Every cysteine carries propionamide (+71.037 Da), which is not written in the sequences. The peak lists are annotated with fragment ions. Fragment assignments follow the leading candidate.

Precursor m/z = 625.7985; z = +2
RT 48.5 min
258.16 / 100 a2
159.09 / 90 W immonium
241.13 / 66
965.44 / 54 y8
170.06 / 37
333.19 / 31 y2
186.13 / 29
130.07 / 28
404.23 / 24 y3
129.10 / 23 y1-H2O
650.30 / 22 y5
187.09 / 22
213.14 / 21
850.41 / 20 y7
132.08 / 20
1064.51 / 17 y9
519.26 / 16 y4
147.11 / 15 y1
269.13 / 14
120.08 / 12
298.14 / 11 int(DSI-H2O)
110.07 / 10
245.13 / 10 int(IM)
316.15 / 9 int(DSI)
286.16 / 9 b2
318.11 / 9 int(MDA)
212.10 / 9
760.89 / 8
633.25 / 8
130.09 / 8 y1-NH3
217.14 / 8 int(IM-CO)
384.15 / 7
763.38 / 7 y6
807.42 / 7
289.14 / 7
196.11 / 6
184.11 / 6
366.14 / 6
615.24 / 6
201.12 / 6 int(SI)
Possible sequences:
1. WVDSIMDAWK (confidence 99%)
Calculated monoisotopic mass: 1249.5801 Da
Mass error: +1.8 ppm
Matched intensity: 60%
Backbone bonds with an ion: 9 of 9
Order not fixed by the main ion series: none

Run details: The protease here was trypsin. Instrument = Q Exactive.